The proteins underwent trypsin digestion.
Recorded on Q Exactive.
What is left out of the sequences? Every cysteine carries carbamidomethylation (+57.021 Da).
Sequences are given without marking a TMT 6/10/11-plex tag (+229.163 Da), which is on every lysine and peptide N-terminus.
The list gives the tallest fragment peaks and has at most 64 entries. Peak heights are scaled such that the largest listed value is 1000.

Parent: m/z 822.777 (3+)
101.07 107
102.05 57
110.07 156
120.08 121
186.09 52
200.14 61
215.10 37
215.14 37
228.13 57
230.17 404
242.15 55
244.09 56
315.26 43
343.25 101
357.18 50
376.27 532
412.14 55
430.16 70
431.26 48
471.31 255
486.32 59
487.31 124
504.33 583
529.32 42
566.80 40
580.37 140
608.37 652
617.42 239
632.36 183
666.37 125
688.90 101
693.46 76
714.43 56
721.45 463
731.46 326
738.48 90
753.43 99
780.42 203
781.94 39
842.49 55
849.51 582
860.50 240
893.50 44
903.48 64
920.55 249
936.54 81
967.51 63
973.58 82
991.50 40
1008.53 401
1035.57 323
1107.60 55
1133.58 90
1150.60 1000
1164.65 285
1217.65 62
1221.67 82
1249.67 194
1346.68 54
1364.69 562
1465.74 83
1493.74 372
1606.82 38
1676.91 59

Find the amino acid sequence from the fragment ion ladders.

The uncharged mass of the precursor at m/z 822.777 (3+) is 2465.309 Da.

Reading the y ions from the C-terminus, with water plus a proton (19.018) as the start:
y1 376.27: +357.25 = K(+229.16)
y2 504.33: +128.06 = Q
y3 617.42: +113.09 = L/I
y4 731.46: +114.04 = N
y5 860.50: +129.04 = E
y6 973.58: +113.08 = L/I
y8 1217.65: +244.07 = a gap that could be D + E, or M(+15.99) + P
MH+ exceeds the last y ion by 1248.67, corresponding to a gap that this step does not resolve

Series: b; read from: N-terminus; start: a proton (1.007):
b1 343.25: +342.24 = L/I with the terminal +229.16
b2 471.31: +128.06 = Q
b3 608.37: +137.06 = H
b4 721.45: +113.08 = L/I
b5 849.51: +128.06 = Q
b6 920.55: +71.04 = A
b7 1035.57: +115.02 = D
b8 1150.60: +115.03 = D
b9 1249.67: +99.07 = V
b10 1364.69: +115.02 = D
b11 1493.74: +129.05 = E
b12 1606.82: +113.08 = L/I

The peptide IQHLQADDVDELENLQK is the match, with a theoretical mass of 2465.317 Da. The steps do not tell L from I, so the letters chosen there are not shown by the ladders.

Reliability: 0.99
Fragment annotation:
376.27 y1 +K
504.33 y2 +Q
617.42 y3 +L
731.46 y4 +N
860.50 y5 +E
973.58 y6 +L
1217.65 y8 +DE
343.25 b1 +I
471.31 b2 +Q
608.37 b3 +H
721.45 b4 +L
849.51 b5 +Q
920.55 b6 +A
1035.57 b7 +D
1150.60 b8 +D
1249.67 b9 +V
1364.69 b10 +D
1493.74 b11 +E
1606.82 b12 +L
486.32 y2-18
714.43 y4-17
842.49 y5-18
1133.58 b8-17
566.80 b8-18^2
1346.68 b10-18
315.26 a1
580.37 a3
693.46 a4
1221.67 a9
1465.74 a11
200.14 int. NL-28
215.10 int. DV
228.13 int. NL
242.15 int. LQ
244.09 int. EN
357.18 int. LEN
430.16 int. QADD
101.07 imm(Q)
102.05 imm(E)
110.07 imm(H)
230.17 intact tag